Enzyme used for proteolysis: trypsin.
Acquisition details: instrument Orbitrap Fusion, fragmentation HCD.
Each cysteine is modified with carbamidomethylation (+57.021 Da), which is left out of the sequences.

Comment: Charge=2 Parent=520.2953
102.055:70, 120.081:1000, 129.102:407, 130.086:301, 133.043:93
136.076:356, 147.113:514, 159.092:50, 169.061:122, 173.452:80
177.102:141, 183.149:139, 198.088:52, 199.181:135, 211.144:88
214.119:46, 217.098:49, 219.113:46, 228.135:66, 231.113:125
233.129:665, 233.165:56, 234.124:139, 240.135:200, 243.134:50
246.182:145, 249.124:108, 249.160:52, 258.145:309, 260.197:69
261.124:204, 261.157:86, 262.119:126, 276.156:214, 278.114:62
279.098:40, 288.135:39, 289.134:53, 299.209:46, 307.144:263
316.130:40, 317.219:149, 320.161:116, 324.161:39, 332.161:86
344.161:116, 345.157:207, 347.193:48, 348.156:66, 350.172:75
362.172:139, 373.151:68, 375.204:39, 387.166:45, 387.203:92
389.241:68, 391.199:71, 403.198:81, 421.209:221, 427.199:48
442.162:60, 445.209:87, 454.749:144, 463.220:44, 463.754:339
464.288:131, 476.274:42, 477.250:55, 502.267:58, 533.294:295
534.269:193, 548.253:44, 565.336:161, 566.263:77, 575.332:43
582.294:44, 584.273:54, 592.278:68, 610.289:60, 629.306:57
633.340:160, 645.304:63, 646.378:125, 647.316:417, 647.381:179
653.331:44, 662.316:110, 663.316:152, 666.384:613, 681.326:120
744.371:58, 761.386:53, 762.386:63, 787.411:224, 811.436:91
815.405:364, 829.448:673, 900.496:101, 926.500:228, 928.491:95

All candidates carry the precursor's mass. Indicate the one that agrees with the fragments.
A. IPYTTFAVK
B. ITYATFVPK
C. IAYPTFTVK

A = IPYTTFAVK.

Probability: 99%
Peak assignments:
mz,ion
120.081,immonium F
129.102,y(1)-H2O+
130.086,y(1)-NH3+
136.076,immonium Y
147.113,y(1)+
183.149,a(2)+
211.144,b(2)+
246.182,y(2)+
299.209,y(3)-H2O+
317.219,y(3)+
320.161,internal-TFA
332.161,internal-TTF-H2O
344.161,internal-PYT-H2O
350.172,internal-TTF
362.172,internal-PYT
421.209,internal-TTFA
454.749,y(8)-H2O++
463.220,internal-PYTT
463.754,y(8)++
464.288,y(4)+
565.336,y(5)+
610.289,internal-PYTTF
666.384,y(6)+
681.326,internal-PYTTFA
811.436,y(7)-H2O+
829.448,y(7)+
926.500,y(8)+
Looks chimeric with: LFRDDPAIVGGLCK, charge 3, m/z 520.95; its peaks: y(2)+ 307.144, y(4)+ 477.250, y(5)+ 534.269, y(6)+ 633.340, b(5)+ 647.316, b(6)+ 744.371, b(7)+ 815.405, b(8)+ 928.491